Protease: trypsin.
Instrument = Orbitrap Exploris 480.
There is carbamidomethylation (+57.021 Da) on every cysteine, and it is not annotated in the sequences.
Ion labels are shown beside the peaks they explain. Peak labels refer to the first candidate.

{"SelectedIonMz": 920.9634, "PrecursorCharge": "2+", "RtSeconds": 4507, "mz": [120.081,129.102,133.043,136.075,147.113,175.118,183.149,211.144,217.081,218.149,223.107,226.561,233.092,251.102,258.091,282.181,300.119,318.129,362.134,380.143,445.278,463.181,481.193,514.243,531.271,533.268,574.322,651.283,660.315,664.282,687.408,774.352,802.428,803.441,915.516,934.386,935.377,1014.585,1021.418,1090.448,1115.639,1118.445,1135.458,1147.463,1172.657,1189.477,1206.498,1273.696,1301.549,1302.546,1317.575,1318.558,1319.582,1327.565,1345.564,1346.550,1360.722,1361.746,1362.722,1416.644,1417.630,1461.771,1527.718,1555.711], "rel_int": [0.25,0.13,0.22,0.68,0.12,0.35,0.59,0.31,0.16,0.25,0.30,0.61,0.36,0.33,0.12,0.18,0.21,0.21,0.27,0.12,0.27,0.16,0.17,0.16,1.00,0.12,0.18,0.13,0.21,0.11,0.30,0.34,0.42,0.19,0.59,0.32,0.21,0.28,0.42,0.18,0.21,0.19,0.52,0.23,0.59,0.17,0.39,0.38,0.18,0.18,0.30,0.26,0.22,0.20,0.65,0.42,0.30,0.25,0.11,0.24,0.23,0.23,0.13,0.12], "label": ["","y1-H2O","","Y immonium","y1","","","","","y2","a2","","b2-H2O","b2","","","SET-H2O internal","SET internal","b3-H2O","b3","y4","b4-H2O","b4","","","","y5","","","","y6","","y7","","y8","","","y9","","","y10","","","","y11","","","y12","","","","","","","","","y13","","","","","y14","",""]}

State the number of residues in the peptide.
17 amino acid residues.

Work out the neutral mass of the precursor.
1839.912 Da; that is (m/z − 1.00728) times 2.

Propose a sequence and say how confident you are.
YSETSTGTVIDLENIAK (99%)

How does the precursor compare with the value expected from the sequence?
The calculated m/z comes out at 920.9624, for an error of +1.1 ppm.